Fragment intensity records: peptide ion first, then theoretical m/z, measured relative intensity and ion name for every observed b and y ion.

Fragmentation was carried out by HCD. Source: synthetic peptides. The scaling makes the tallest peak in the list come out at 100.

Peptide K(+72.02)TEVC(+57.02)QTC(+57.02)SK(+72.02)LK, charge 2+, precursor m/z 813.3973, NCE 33
147.113 24 y1
260.197 17 y2
302.171 78 b2
431.214 100 b3
460.313 22 y3
530.282 18 b4
547.345 27 y4

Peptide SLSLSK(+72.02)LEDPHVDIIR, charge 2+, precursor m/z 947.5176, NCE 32
175.119 42 y1
201.123 29 b2
288.155 40 b3
288.203 14 y2
401.239 11 b4
401.287 13 y3
482.764 1 y8²⁺
488.271 6 b5
516.314 17 y4
547.285 3 y9²⁺
603.828 1 y10²⁺
615.382 14 y5
688.388 9 b6
703.886 5 y11²⁺
747.378 4 b13²⁺
747.402 5 y12²⁺
752.441 4 y6
801.472 2 b7
803.944 6 y13²⁺
849.494 100 y7
930.514 23 b8
964.521 23 y8
1045.541 9 b9
1093.564 30 y9
1206.648 21 y10
1406.764 2 y11
1493.796 8 y12
1606.832 2 b14

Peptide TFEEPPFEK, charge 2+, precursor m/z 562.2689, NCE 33
147.113 11 y1
249.123 29 b2
276.155 4 y2
309.168 3 y5²⁺
378.166 6 b3
423.224 3 y3
520.277 17 y4
617.329 100 y5
746.372 7 y6
875.415 23 y7
1022.483 3 y8

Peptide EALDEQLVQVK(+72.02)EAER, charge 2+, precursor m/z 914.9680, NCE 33
175.119 40 y1
201.087 29 b2
304.162 7 y2
314.171 4 b3
375.199 19 y3
429.198 10 b4
504.241 23 y4
558.241 5 b5
686.299 10 b6
704.357 41 y5
799.383 6 b7
803.426 42 y6
931.484 92 y7
1030.553 100 y8
1143.637 53 y9
1271.695 27 y10
1400.738 13 y11
1515.765 18 y12

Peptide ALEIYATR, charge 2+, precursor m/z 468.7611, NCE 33
175.119 22 y1
185.128 47 b2
255.637 4 y4²⁺
276.167 9 y2
314.171 16 b3
347.204 21 y3
427.255 1 b4
510.267 71 y4
623.351 60 y5
752.394 100 y6
865.478 3 y7

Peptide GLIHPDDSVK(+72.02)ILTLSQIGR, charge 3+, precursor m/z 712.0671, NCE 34
171.113 8 b2
175.119 22 y1
232.140 14 y2
284.197 5 b3
345.224 10 y3
421.256 24 b4
473.283 14 y4
560.315 76 y5
567.793 17 b10²⁺
624.335 4 b11²⁺
673.399 48 y6
731.401 6 b13²⁺
748.362 5 b7
774.447 100 y7
835.394 10 b8
887.531 75 y8
934.463 38 b9
1000.615 34 y9
1134.579 65 b10
1200.731 9 y10
1247.663 31 b11